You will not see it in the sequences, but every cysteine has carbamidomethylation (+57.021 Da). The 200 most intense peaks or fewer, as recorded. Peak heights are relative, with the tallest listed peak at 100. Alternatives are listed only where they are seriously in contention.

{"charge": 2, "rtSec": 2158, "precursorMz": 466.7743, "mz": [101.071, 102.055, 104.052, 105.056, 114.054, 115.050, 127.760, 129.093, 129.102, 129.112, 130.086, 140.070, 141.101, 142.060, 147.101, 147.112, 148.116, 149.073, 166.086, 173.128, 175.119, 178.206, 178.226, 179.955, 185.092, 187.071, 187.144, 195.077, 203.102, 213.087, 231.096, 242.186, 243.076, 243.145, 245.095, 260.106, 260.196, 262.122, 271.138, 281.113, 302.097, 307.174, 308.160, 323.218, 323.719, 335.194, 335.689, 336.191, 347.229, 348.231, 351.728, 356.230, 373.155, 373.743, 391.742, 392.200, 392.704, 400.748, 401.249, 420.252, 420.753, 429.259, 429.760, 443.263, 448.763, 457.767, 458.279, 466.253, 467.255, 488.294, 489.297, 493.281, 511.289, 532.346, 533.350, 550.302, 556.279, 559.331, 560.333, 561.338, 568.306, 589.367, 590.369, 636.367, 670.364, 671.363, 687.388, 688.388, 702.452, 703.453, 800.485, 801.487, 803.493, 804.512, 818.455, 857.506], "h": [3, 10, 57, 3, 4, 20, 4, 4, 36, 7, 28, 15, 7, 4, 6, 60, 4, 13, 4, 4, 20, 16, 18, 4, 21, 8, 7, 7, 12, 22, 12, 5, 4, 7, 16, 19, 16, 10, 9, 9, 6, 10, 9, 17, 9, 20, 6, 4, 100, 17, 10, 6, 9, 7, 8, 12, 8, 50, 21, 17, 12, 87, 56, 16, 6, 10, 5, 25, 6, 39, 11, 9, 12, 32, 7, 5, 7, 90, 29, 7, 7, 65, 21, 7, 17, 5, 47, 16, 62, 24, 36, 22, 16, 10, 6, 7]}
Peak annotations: a1 = 102.055, y1-H2O = 129.102, y1-NH3 = 130.086, y1 = 147.112, y1 13C = 148.116, a2 = 203.102, b2-H2O = 213.087, b2 = 231.096, y2-H2O = 242.186, y2 = 260.196, y3 = 347.229, y3 13C = 348.231, y5²⁺ = 351.728, int(LK[+114.0429]S) = 443.263, precursor-H2O²⁺ = 457.767, b4-H2O = 568.306, y4 = 589.367, y4 13C = 590.369, y5 = 702.452, y5 13C = 703.453, y6 = 803.493
Ranking: {"ETLK[+114.0429]SLK": 0.99}
Mods: a diglycine remnant of ubiquitin on K4 | Monoisotopic mass: 931.5338 Da | Error: +0.2 ppm | Intensity explained: 32% | Bonds covered: 6 of 6 | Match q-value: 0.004 | Protein: Alanine--tRNA ligase, cytoplasmic (AARS1, P49588) | Location: 817-823 | Taxon: Homo sapiens | Order not shown by the fragments: none

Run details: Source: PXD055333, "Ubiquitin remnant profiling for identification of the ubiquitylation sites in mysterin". Taxonomy: Homo sapiens. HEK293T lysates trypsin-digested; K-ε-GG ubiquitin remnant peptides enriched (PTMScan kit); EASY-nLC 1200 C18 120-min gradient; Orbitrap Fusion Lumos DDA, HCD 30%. The digesting enzyme was trypsin. Data were collected with HCD fragmentation on Orbitrap Fusion Lumos.